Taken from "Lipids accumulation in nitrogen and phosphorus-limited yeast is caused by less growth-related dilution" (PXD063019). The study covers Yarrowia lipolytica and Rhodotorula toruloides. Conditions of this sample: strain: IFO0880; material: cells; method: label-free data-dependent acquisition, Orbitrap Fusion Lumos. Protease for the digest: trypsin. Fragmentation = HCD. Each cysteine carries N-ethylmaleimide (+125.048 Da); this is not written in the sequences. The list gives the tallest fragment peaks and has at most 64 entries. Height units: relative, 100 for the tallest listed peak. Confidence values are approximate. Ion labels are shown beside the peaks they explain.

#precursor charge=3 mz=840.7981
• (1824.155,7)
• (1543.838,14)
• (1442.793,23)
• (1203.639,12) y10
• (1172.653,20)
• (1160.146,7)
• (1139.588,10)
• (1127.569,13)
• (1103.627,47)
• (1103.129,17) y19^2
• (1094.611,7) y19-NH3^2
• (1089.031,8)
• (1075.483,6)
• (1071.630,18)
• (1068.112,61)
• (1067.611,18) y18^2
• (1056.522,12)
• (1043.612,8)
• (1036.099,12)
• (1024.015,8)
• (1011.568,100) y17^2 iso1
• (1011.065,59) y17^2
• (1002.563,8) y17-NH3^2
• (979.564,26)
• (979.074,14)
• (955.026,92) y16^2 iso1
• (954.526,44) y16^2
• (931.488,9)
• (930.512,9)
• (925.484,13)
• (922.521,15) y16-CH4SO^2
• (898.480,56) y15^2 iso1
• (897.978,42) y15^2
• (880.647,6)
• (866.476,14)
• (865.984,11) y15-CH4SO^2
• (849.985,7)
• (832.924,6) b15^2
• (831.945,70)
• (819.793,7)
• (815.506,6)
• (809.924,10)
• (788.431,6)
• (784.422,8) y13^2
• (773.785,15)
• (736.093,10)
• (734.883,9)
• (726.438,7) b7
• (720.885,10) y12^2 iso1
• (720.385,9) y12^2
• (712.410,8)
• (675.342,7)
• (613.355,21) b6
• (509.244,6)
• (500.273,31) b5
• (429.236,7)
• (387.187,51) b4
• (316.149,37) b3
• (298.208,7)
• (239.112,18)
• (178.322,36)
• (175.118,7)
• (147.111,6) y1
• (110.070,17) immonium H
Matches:
- SDIAILLINQHVAEM(+15.99)IRPTIEK [0.90]
PTMs: oxidation on M15
Elemental formula: C111H190N30O34S
Precursor mass error: -2.2 ppm
Bond coverage: 10 of 21
Species: Rhodotorula toruloides